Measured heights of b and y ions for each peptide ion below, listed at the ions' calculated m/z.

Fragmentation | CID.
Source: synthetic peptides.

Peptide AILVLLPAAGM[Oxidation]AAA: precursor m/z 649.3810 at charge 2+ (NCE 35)
298.213 4 b3
397.281 14 b4
436.186 3 y5
507.223 3 y6
510.365 41 b5
578.260 6 y7
623.449 100 b6
675.313 100 y8
720.502 1 b7
788.397 54 y9
791.539 3 b8
862.576 5 b9
901.481 13 y10
1000.550 3 y11
1137.670 2 b12

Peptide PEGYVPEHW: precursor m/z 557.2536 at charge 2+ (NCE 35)
205.097 16 y1
227.103 42 b2
284.124 19 b3
342.156 35 y2
415.695 2 y6++
444.206 6 y7++
447.187 33 b4
455.209 71 b8++
471.199 12 y3
508.727 5 y8++
546.256 70 b5
568.251 98 y4
643.309 3 b6
667.320 46 y5
772.351 18 b7
830.383 8 y6
887.405 100 y7
909.410 23 b8
1016.447 17 y8

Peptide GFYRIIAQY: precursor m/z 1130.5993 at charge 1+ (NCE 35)
368.160 3 b3
494.261 1 y4
524.262 36 b4
607.345 1 y5
637.346 10 b5
750.430 12 b6
763.446 7 y6
821.467 24 b7
926.509 10 y7
949.525 100 b8
1073.578 1 y8

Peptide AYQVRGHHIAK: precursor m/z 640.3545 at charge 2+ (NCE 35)
218.150 5 y2
235.108 2 b2
331.234 11 y3
331.690 2 y6++
363.166 2 b3
459.275 2 y8++
462.235 4 b4
468.293 16 y4
475.241 77 b8++
523.304 22 y9++
531.783 100 b9++
567.302 83 b10++
604.836 8 y10++
605.352 4 y5
618.336 29 b5
662.373 6 y6
675.357 3 b6
812.416 42 b7
818.474 7 y7
917.543 6 y8
949.475 35 b8
1045.601 2 y9
1062.559 41 b9
1133.596 5 b10